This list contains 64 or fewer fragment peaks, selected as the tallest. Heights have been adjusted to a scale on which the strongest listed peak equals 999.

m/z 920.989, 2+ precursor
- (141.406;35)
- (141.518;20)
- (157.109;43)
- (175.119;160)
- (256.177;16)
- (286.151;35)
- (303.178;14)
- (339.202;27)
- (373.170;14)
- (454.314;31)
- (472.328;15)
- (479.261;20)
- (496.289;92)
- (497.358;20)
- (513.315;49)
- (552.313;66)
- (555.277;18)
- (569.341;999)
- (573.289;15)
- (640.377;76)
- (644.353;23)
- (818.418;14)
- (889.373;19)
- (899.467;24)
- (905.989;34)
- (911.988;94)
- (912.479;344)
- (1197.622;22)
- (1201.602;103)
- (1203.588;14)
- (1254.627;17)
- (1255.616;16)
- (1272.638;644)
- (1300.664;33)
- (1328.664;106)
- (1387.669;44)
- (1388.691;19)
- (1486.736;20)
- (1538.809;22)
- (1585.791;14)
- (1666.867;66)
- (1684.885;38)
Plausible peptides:
#1 RVVVDAPAGASSSMPLQR [0.99]
Formula: C77H133N25O25S; Order taken from the database: P7-S11, P15-L16
Annotation: 157.109 y1-H2O; 175.119 y1; 256.177 b2; 286.151 y2-NH3; 303.178 y2; 339.202 int. PLQ; 454.314 b4; 496.289 y4-NH3; 513.315 y4; 552.313 b5-NH3; 569.341 b5; 640.377 b6; 644.353 y5; 818.418 y7; 911.988 precursor-H2O(2+); 912.479 precursor-NH3(2+); 1197.622 b13; 1201.602 y12; 1254.627 y13-H2O; 1255.616 y13-NH3; 1272.638 y13; 1300.664 a14; 1328.664 b14; 1387.669 y14; 1486.736 y15; 1538.809 b16; 1585.791 y16; 1666.867 b17; 1684.885 y17

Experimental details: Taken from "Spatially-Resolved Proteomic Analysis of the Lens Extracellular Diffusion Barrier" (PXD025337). Sample from Bos taurus. The digest was prepared with trypsin. Instrument used: Q Exactive Plus. Fragmentation used: HCD.